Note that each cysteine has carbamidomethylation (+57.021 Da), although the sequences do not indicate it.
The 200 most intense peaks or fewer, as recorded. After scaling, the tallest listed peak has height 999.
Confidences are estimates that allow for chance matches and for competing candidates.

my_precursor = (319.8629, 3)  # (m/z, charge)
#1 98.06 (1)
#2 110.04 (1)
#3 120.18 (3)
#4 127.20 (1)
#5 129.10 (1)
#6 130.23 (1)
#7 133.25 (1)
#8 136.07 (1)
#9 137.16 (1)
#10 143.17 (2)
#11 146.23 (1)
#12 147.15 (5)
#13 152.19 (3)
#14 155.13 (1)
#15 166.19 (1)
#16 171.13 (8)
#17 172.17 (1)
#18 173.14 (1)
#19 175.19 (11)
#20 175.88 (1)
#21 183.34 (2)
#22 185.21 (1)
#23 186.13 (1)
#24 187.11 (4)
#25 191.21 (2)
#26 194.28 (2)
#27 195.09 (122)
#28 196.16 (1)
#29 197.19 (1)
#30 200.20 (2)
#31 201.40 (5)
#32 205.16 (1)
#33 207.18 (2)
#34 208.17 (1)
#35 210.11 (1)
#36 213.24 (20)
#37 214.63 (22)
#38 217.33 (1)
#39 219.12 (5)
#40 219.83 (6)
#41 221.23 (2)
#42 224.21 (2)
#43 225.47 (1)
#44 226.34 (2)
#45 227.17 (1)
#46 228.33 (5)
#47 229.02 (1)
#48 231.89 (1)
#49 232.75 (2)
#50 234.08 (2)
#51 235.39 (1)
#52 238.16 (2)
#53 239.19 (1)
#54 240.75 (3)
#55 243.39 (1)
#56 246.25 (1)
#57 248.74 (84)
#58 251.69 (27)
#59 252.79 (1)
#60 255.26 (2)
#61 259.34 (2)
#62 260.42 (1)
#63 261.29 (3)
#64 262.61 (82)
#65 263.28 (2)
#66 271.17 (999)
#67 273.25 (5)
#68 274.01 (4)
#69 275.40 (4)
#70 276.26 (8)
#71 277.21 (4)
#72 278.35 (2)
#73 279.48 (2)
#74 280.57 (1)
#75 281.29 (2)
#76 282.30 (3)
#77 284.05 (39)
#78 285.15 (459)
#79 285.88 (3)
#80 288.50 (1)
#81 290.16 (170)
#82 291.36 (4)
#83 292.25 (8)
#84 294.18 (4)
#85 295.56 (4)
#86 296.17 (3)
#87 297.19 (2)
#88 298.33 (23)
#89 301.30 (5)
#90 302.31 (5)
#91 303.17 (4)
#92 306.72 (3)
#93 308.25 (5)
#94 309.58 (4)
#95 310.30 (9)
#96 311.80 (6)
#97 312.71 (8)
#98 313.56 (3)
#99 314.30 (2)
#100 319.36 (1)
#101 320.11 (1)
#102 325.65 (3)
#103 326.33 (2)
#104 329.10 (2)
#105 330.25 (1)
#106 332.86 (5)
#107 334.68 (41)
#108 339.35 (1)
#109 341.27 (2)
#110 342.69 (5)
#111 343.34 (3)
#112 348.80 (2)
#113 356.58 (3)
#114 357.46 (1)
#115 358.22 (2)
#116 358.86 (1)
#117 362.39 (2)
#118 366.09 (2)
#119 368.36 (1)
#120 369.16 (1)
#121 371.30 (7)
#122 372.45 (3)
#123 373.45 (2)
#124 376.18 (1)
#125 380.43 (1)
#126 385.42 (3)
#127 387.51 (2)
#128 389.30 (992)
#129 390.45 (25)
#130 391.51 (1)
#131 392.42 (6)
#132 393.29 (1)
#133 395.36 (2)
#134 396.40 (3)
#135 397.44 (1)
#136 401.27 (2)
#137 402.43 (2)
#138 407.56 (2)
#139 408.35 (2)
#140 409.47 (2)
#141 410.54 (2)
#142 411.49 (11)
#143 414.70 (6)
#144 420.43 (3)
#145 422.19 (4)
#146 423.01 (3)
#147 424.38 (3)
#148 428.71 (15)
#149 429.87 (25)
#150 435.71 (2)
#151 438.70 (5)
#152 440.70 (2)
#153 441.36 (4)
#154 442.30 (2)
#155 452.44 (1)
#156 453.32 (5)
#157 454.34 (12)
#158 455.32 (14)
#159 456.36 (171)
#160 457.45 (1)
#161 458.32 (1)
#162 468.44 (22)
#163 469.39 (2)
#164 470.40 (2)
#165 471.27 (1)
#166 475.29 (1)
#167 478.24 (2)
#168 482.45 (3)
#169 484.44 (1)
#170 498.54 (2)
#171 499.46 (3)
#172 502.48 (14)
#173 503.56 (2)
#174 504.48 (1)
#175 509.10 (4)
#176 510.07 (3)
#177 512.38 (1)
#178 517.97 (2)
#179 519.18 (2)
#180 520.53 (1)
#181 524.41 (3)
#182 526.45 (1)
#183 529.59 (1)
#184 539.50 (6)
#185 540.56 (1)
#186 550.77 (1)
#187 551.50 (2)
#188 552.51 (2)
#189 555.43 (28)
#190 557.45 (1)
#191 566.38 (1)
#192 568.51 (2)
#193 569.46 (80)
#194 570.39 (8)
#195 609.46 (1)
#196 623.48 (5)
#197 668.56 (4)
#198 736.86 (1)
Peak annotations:
y2	290.16
y3	389.30
y3 2+	195.09
y4 2+	251.69
y7 2+	429.87
b4	456.36
b5	569.46
b5 2+	285.15
b6 2+	334.68
y3 M+1	390.45
b4 M+1	457.45
b5 M+1	570.39
Possible sequences:
- VKDIIVDR - 0.99
Mods: none
Elemental formula: C42H76N12O13
Calculated monoisotopic mass: 956.5655 Da
Precursor error: +1.4 ppm
Share of listed intensity explained: 54%
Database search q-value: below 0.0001
From protein: Acyl carrier protein (acpP, A6QGD2)
Protein positions: 7-14
Organism: Staphylococcus aureus

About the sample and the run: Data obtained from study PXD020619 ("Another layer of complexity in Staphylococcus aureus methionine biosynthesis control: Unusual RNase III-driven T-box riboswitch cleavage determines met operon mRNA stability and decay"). Origin (species): Staphylococcus aureus subsp. aureus str. Newman. Enzyme: trypsin. Precursor fragmentation: CID. Low-resolution MS/MS; allow 0.5 m/z on fragment masses.